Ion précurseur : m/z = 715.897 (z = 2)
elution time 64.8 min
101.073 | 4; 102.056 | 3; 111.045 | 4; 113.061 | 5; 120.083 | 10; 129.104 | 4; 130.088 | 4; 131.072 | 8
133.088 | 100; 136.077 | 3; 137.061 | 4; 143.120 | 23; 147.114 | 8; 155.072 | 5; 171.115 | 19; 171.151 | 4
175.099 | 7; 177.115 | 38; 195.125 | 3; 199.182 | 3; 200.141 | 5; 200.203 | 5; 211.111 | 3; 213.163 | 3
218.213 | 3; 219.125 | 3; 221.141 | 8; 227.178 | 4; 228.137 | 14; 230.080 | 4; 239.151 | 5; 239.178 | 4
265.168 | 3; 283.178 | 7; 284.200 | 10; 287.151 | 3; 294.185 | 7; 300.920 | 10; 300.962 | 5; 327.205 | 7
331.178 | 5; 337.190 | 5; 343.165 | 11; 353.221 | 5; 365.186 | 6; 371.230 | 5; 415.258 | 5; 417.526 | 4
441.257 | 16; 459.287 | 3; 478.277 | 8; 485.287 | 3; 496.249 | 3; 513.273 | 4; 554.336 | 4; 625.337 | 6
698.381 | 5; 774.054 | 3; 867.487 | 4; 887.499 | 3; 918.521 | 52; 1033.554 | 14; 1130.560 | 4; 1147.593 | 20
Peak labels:
imm. F: 120.083
y(1)-H2O: 129.104
y(1)-NH3: 130.088
a(2): 143.120
y(1): 147.114
b(2): 171.115
b(3): 284.200
y(2): 294.185
int. LND: 343.165
int. PN[Ammonia-loss]GL: 365.186
y(3): 441.257
b(5)-NH3: 496.249
b(5): 513.273
y(4): 554.336
y(8): 918.521
y(9): 1033.554
y(10)-NH3: 1130.560
y(10): 1147.593
Sequence: GLLNDPN[Ammonia-loss]GLIFFK (confidence 0.70)
Measured neutral mass: 1429.779 Da

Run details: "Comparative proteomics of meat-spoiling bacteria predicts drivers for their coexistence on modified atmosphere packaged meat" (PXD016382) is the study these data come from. The protein sample was treated with trypsin for digestion. Mass spectrometer Q Exactive HF-X, fragmentation HCD.